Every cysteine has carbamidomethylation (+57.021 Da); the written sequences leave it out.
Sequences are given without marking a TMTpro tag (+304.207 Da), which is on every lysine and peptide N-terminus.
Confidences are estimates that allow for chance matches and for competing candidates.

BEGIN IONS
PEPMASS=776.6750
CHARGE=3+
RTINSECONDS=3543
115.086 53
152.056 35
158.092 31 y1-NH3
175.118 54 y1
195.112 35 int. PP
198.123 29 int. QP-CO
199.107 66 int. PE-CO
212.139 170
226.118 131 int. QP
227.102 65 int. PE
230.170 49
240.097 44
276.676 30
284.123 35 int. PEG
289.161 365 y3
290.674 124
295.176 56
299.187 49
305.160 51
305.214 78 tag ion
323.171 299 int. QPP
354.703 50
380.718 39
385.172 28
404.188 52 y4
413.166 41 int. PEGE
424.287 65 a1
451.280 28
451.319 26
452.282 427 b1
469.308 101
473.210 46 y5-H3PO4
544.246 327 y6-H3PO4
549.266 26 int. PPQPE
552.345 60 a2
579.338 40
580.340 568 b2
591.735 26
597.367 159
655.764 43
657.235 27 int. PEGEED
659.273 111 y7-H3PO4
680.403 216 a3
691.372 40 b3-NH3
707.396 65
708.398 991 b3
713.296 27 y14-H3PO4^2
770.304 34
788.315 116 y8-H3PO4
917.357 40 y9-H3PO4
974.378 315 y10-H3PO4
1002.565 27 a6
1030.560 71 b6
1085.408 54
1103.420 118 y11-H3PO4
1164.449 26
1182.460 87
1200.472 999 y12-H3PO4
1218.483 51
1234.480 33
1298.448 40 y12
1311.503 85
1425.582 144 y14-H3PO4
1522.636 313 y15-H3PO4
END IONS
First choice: FQQPPQPEGEEDAS[+79.9663]DGGR (99%)
PTMs: phosphorylation on S14 | Matched intensity: 80% | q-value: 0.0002

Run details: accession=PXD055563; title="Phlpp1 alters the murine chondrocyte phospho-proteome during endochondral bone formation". The biological source of the sample is Mus musculus. Experimental condition: material: chondrocytes; extract: phosphopeptide enriched (Fe-NTA); fraction: 01. Digestion: trypsin. The instrument in this experiment was Orbitrap Fusion Lumos.